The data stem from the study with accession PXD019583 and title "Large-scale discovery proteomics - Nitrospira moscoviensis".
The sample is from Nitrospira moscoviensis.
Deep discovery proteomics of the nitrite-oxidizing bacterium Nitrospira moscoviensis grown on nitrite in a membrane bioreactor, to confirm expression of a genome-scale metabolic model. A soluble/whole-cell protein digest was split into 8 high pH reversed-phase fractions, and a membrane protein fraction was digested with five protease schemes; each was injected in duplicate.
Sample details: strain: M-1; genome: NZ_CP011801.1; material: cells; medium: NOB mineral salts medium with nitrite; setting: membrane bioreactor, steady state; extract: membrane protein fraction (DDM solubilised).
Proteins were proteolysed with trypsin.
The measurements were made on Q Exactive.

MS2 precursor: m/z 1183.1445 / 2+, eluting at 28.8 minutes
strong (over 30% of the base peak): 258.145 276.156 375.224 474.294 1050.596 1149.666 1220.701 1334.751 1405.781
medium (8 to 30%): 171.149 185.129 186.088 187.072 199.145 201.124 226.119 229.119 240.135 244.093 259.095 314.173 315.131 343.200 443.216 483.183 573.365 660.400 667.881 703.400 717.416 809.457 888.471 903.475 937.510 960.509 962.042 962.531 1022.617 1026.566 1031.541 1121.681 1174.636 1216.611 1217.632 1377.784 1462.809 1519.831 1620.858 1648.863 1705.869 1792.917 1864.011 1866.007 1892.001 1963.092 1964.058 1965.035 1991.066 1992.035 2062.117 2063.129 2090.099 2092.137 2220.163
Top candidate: ALEEPIRQIVANAGGEGSVVVEK - 99%
Modified residues: none; Elemental formula: C102H173N29O35; Calculated mass: 2364.2649 Da; Error: +4.0 ppm; Explained intensity: 82%; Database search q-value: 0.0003; Organism: Nitrospira moscoviensis; Measured neutral mass: 2364.274 Da; Order not fixed by the main ion series: A1-L2, P5-R7, E22-K23
Annotation:
375.224 → y3
1149.666 → b10
474.294 → y4
258.145 → y2-H2O
276.156 → y2
1220.701 → b11
1334.751 → b12
1050.596 → b9
1405.781 → b13
1864.011 → a19
185.129 → b2
1991.066 → b20
1648.863 → b16
717.416 → y7
199.145 → int VV
937.510 → b8
573.365 → y5
1462.809 → b14
1892.001 → b19
1792.917 → b18
171.149 → int VV-CO
1377.784 → a13
314.173 → b3
244.093 → int GGE
443.216 → b4
2090.099 → b21
1216.611 → y13
809.457 → b7
960.509 → y10
1519.831 → b15
229.119 → int VE
1174.636 → parent-NH3^2+
187.072 → int GE
1705.869 → b17
703.400 → b13^2+
315.131 → int AGGE
667.881 → b12^2+
1031.541 → y11
660.400 → y6
201.124 → int VE-CO
343.200 → int GSVV
962.042 → y19^2+
259.095 → int EE
903.475 → y9
186.088 → int AN
1026.566 → y20^2+